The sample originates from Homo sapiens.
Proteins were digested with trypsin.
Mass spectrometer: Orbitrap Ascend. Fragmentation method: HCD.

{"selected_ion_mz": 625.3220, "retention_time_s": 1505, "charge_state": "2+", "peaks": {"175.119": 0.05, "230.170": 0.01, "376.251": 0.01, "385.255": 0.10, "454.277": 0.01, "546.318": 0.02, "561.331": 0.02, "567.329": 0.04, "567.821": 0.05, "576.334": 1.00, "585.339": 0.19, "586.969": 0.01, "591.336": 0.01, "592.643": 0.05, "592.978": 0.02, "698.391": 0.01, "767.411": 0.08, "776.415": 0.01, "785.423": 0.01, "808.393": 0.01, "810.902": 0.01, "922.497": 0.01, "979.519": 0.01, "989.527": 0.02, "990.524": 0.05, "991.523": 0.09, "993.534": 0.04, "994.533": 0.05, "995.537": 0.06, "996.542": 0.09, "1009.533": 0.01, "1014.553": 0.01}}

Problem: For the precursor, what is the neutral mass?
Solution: 1248.629 Da, found by subtracting 1.00728 from the m/z and multiplying the difference by 2.

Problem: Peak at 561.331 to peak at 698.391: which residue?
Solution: That is a gap of 137.060, so it matches histidine (H) (residue mass 137.059).

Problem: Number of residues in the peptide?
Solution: Residues: 8.

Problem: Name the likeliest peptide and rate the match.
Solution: {"[TMTpro]-AGQHS[Phospho]PLR": "high"}

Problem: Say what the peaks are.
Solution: y_1 at 175.12, y_3 at 385.26, b_1 at 376.25, b_3 at 561.33, b_4 at 698.39, y_4-H3PO4 at 454.28, y_5-H3PO4 at 591.34, y_7-H3PO4 at 776.42, b_5-H3PO4 at 767.41, precursor-H3PO4++ at 576.33